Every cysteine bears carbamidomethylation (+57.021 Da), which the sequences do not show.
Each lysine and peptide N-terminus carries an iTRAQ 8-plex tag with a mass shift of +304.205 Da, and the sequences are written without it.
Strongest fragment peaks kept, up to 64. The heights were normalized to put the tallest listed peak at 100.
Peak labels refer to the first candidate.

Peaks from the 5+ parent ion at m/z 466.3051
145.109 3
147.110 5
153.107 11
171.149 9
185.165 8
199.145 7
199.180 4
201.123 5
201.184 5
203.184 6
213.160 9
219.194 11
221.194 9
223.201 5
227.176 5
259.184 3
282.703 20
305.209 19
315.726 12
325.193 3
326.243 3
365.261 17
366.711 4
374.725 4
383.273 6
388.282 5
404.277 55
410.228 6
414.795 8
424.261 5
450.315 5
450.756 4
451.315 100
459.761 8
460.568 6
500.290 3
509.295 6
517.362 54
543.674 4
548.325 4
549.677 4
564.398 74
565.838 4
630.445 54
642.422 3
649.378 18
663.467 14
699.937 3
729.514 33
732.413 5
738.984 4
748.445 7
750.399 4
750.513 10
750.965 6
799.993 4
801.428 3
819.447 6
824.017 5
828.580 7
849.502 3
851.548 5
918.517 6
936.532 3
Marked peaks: 451.315 (y1); 564.398 (y2); 282.703 (y2++); 663.467 (y3); 851.548 (y5); 642.422 (y6++); 699.937 (y7++); 799.993 (y9++); 404.277 (b1); 517.362 (b2); 630.445 (b3); 729.514 (b4); 828.580 (b5); 738.984 (b8++); 824.017 (b10-H2O++); 185.165 (int(LV-CO)); 199.180 (int(LL-CO)); 201.123 (int(VT)); 213.160 (int(LV)); 227.176 (int(LL)); 326.243 (int(LLV)); 649.378 (int(TDK)); 748.445 (int(VTDK)); 305.209 (cleaved tag)
Match: VLLVVTDKTSVLK
Confidence: high, 99%
Chemical formula: C86[13C]21H191N24[15N]3O28 | Monoisotopic mass: 2326.4967 Da | Mass error: -3.3 ppm | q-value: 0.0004 | Protein's organism: Phaeodactylum tricornutum | Measured neutral mass: 2326.489 Da | Residues whose order the peaks leave open: T9-S10

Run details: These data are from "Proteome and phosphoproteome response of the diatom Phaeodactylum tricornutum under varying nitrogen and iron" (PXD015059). The sample was taken from Phaeodactylum tricornutum. Sample details: material: cells. Peptides were produced with trypsin as the protease. Instrument = LTQ Orbitrap Velos.